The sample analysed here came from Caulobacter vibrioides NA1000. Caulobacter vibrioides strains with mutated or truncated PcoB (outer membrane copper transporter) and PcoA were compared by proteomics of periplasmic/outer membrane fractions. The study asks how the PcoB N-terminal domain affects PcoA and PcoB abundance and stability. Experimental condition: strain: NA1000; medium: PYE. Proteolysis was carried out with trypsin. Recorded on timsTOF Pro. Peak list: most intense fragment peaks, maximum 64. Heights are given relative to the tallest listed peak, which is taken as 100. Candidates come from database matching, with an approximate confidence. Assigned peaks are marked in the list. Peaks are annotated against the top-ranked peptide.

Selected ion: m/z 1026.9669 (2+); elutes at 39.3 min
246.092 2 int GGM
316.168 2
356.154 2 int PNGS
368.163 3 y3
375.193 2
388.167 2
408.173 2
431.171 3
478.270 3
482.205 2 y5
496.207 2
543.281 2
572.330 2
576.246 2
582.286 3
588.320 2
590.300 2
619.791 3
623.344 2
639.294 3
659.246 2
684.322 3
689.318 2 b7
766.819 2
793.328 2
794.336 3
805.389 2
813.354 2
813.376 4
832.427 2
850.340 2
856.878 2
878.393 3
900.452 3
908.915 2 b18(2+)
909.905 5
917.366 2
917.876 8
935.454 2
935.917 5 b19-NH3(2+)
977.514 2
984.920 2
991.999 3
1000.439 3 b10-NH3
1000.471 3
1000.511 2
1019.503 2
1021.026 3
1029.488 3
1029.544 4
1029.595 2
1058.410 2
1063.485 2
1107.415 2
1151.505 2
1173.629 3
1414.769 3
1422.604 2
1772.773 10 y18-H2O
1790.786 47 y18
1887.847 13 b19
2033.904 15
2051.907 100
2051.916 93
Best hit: VYPNGSADVNHFQAAGGMAF
Certainty: 60%
Lower-ranked matches: something unlisted 40%
Measured neutral mass: 2051.919 Da